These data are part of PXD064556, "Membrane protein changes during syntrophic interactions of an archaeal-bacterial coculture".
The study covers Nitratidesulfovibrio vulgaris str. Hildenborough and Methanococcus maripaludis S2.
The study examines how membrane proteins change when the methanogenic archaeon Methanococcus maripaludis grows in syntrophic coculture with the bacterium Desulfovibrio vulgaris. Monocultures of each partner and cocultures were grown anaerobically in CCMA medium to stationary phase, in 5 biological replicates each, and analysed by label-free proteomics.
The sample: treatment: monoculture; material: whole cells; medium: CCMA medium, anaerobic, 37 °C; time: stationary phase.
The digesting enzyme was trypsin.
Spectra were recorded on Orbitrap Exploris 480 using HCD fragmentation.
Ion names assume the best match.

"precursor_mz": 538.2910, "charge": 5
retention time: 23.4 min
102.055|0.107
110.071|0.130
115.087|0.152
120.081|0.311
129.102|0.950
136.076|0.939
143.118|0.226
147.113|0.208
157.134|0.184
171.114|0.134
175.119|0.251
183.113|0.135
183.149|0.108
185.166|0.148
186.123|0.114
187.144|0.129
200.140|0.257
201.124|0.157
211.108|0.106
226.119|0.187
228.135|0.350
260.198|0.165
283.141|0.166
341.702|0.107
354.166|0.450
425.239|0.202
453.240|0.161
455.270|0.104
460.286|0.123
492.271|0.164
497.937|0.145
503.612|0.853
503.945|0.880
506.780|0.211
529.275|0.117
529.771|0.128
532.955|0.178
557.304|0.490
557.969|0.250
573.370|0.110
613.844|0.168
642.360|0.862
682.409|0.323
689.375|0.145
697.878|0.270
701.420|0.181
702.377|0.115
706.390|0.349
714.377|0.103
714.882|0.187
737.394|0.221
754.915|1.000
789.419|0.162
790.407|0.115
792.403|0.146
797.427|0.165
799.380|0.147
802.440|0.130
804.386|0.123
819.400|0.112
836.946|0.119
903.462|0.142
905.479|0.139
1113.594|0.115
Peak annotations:
y1 +R: 175.119
y5: 682.409
y5(2+): 341.702
y6 +D: 797.427
y8(2+) +SK: 506.780
y9 +T: 1113.594
y9(2+): 557.304
y10(2+) +I: 613.844
y11(2+) +G: 642.360
y12(2+) +Q: 706.390
y13(2+) +P: 754.915
y13(3+): 503.612
y14(3+) +Y: 557.969
b2 +IN: 228.135
y12-17(2+): 697.878
b2-17: 211.108
a2: 200.140
int(GI-28): 143.118
int(GI): 171.114
int(PQ): 226.119
int(PQG): 283.141
Imm-E: 102.055
Imm-H: 110.071
Imm-F: 120.081
Imm-Y: 136.076
y13(3+) 13C: 503.945
ID: INIDDKAFVYPQGITSKDEHLKR
Confidence: near certain
Mods: none | Theoretical neutral mass: 2686.4079 Da | Mass error: +4.0 ppm | Intensity explained: 58% | Backbone bonds with an ion: 11 of 22 | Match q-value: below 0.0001 | Protein match: Uncharacterized protein (MMP1610, Q6LWU4) | Taxon: Methanococcus maripaludis